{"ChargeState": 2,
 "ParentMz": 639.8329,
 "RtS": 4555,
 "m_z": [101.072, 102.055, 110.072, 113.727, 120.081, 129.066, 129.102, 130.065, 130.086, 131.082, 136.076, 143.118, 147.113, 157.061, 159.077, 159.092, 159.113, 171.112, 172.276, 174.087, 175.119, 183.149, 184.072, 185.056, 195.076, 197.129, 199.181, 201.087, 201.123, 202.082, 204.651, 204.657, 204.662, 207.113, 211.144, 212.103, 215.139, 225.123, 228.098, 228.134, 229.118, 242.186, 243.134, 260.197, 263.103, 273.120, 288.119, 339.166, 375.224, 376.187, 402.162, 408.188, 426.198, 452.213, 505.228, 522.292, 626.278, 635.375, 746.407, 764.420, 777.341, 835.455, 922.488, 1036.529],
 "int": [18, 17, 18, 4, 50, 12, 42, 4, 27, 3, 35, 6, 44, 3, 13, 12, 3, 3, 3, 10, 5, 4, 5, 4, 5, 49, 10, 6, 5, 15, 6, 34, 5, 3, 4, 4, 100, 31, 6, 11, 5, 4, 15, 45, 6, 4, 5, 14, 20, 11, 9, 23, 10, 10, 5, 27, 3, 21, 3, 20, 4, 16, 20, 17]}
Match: ELNSAEIFDIK
Estimated probability: 99%
Mods: none; Calculated monoisotopic mass: 1277.6503 Da; Error: +0.7 ppm; Cleavages seen: 9 of 10; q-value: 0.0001; Residues the ladder does not order: E1-L2
Ions assigned: a1 (102.055) | imm. F (120.081) | y1-H2O (129.102) | y1-NH3 (130.086) | int(SA-CO) (131.082) | y1 (147.113) | int(SA) (159.077) | int(NS-CO) (174.087) | int(NS-H2O) (184.072) | int(AE) (201.087) | int(DI-CO) (201.123) | int(NS) (202.082) | a2 (215.139) | b2-H2O (225.123) | int(LN) (228.134) | int(DI) (229.118) | y2-H2O (242.186) | b2 (243.134) | y2 (260.197) | int(FD) (263.103) | int(NSA) (273.120) | int(SAE) (288.119) | b3-H2O (339.166) | y3 (375.224) | int(IFD) (376.187) | int(NSAE) (402.162) | b4-H2O (426.198) | int(EIFD) (505.228) | y4 (522.292) | b6-H2O (626.278) | y5 (635.375) | y6-H2O (746.407) | y6 (764.420) | y7 (835.455) | y8 (922.488) | y9 (1036.529)

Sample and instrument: enzyme=trypsin. Mass spectrometer: Q Exactive.